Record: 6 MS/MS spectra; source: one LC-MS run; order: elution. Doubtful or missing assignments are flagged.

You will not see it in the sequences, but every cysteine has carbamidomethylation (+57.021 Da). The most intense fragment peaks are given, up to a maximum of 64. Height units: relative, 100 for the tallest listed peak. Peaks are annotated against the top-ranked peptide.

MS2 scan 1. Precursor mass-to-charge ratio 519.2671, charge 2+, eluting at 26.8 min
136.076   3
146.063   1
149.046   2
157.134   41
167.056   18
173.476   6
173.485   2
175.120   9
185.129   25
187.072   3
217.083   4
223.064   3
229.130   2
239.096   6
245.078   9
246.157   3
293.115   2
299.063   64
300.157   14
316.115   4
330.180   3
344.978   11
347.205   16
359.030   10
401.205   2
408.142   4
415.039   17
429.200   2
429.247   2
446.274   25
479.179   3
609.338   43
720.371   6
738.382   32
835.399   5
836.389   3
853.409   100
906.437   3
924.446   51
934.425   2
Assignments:
mz,ion
175.120,y_1 +R
246.157,y_2 +A
347.205,y_3 +T
446.274,y_4 +V
609.338,y_5 +Y
738.382,y_6 +E
853.409,y_7 +D
924.446,y_8 +A
185.129,b_2 +LA
300.157,b_3 +D
429.200,b_4 +E
229.130,y_2-17
330.180,y_3-17
429.247,y_4-17
720.371,y_6-18
835.399,y_7-18
836.389,y_7-17
906.437,y_8-18
157.134,a_2
401.205,a_4
187.072,AD internal
217.083,DE-28 internal
245.078,DE internal
293.115,EY internal
316.115,ADE internal
408.142,DEY internal
479.179,ADEY internal
136.076,imm(Y)
Assignment: LADEYVTAR (0.99)
Modified residues: none; Species: Nitratidesulfovibrio vulgaris; Observed mass: 1036.520 Da

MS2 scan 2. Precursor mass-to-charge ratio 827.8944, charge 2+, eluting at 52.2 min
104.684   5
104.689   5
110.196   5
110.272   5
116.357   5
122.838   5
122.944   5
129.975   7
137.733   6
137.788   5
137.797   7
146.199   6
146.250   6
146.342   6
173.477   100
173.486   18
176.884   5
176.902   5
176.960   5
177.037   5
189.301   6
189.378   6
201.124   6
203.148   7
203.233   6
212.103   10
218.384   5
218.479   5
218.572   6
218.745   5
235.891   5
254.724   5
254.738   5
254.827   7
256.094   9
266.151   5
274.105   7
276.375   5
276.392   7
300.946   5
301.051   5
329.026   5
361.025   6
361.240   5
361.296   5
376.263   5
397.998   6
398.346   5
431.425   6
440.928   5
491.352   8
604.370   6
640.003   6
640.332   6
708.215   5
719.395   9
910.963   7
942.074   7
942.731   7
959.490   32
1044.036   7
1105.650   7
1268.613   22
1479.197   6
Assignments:
mz,ion
361.240,y_3 +TLK
604.370,y_6 +GSV
719.395,y_7 +D
1268.613,y_12
274.105,b_3 +GTD
256.094,b_3-18
Assignment: GTDIDGDYVDGSVTLK (0.90)
Modified residues: none; Species: Nitratidesulfovibrio vulgaris; Observed mass: 1653.774 Da

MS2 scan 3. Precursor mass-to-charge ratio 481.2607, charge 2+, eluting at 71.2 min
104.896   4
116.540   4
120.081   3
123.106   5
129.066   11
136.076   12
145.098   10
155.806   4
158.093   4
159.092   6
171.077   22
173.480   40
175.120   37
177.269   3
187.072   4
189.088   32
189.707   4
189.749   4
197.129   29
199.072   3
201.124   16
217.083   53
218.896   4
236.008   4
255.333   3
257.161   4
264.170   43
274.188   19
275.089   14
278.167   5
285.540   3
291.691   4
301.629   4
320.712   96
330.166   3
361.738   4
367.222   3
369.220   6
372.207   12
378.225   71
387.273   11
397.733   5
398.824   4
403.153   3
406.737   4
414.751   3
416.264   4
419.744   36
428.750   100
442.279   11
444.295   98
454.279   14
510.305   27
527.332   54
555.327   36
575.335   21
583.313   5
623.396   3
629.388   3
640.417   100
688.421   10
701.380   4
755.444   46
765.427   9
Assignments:
mz,ion
175.120,y_1 +R
274.188,y_2 +V
387.273,y_3 +I
444.295,y_4 +G
158.093,y_1-17
257.161,y_2-17
197.129,b_2-64
Assignment: LM(ox)ADAGIVR (0.90)
Modified residues: oxidation on M2; Species: Nitratidesulfovibrio vulgaris; Observed mass: 960.507 Da

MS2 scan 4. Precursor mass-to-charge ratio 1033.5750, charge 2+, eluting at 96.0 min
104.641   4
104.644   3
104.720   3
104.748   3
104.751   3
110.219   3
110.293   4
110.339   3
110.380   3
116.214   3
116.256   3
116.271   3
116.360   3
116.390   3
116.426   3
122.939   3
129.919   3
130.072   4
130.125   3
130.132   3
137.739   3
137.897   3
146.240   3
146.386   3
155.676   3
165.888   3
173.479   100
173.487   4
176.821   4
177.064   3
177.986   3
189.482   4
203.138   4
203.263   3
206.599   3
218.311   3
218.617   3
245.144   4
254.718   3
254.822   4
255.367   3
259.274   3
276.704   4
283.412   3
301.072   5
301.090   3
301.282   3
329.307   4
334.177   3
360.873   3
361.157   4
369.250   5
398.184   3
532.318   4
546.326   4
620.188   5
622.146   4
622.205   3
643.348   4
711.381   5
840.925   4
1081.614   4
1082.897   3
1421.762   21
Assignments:
mz,ion
1081.614,y_9
1421.762,y_12 +PNE
711.381,y_12^2
369.250,b_4
532.318,b_5 +Y
Assignment: VVVAYIPNEPPRWPSLTK (0.60)
Observed mass: 2065.135 Da

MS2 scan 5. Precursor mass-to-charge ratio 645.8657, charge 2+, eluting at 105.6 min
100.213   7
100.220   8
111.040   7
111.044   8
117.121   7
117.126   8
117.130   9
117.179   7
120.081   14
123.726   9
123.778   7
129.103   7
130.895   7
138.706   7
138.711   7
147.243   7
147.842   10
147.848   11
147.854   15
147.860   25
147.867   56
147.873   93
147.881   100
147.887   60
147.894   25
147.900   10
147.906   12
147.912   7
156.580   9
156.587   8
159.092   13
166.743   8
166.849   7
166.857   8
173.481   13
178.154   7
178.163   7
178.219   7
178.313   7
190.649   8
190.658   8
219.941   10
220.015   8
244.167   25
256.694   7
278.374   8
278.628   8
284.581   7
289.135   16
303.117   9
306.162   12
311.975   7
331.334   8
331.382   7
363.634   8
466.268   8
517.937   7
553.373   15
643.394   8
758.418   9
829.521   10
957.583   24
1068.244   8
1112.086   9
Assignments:
mz,ion
244.167,y_2 +PK
553.373,y_5 +PVL
829.521,y_7 +YL
957.583,y_8 +Q
129.103,y_1-18
306.162,a_2
120.081,imm(F)
159.092,imm(W)
Assignment: WFQYLPVLPK (0.90)
Modified residues: none; Species: Nitratidesulfovibrio vulgaris; Observed mass: 1289.717 Da

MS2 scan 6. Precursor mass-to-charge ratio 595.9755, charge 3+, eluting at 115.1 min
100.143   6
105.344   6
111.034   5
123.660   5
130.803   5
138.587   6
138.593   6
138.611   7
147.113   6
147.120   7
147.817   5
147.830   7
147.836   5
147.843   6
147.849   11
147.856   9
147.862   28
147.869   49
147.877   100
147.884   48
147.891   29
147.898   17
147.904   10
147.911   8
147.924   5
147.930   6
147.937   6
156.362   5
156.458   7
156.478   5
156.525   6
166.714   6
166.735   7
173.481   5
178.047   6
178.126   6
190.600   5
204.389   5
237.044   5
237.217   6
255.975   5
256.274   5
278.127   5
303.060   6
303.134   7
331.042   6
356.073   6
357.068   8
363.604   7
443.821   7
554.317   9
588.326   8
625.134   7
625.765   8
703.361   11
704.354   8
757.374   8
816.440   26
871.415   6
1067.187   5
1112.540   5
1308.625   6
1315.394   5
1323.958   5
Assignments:
mz,ion
588.326,y_4
703.361,y_5 +D
816.440,y_6 +L
757.374,b_7
871.415,b_8 +N
Assignment: KSDPDTLNVLDNWIR (0.90)
Modified residues: none; Species: Nitratidesulfovibrio vulgaris; Observed mass: 1784.905 Da

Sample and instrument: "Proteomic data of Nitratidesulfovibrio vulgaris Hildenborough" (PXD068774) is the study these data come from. Species sampled: Nitratidesulfovibrio vulgaris str. Hildenborough. Experimental condition: strain: Hildenborough DSM 644; material: whole cell pellet; treatment: no sulfamethoxazole; dose: 0 µM; medium: hydrogen, acetate, sulfate; time: day 31, late stationary phase; extract: tryptic digest of crude extract. The proteins had been digested by trypsin. Spectra were acquired by HCD fragmentation; the instrument was Orbitrap Fusion.